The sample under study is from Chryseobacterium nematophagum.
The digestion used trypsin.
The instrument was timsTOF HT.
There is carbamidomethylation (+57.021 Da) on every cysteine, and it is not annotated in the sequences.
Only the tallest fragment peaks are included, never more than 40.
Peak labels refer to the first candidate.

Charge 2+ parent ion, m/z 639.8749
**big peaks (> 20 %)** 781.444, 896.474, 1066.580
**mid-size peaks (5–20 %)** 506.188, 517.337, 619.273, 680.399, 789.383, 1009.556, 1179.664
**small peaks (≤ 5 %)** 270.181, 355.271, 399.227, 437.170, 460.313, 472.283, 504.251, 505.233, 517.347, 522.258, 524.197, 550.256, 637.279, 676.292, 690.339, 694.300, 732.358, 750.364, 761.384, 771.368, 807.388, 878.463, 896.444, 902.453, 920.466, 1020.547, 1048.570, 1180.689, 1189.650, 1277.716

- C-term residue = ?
  K = lysine.

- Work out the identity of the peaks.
  y4 at 460.31, y5 at 517.34, y6 at 680.40, y7 at 781.44, y8 at 896.47, y9 at 1009.56, y10 at 1066.58, y11 at 1179.66, b3 at 270.18, y3-H2O at 355.27, y8-H2O at 878.46, y10-H2O at 1048.57, internal-IGID at 399.23, internal-DTYG at 437.17

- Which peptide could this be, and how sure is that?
  - VIGIDTYGSILK [near certain]